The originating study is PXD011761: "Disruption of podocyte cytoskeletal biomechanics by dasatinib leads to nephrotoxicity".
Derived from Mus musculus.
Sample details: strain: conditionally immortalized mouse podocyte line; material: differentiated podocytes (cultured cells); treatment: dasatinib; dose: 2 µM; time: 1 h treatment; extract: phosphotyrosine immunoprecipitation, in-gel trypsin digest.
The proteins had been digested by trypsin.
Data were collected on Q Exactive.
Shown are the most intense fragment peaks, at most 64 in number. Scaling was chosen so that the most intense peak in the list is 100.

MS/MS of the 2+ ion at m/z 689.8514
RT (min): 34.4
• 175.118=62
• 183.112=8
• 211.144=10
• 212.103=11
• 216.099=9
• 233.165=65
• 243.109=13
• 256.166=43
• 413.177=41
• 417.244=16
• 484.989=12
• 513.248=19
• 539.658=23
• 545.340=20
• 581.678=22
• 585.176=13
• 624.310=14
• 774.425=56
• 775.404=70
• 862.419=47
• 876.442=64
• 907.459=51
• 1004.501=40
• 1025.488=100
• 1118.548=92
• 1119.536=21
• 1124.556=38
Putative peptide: FINQTQTEEIR
Estimated probability: 0.99
Other contenders: nothing close
Modifications: none; Formula: C59H95N17O21; Precursor mass error: -0.4 ppm; Share of listed intensity explained: 43%; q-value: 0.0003; Observed mass: 1377.688 Da; Order not fixed by the main ion series: F1-I2, Q6-E8, E9-I10
Assigned peaks: 1118.548 = y9; 775.404 = y6; 233.165 = a2; 876.442 = y7; 175.118 = y1; 1004.501 = y8; 417.244 = y3; 243.109 = int(NQ)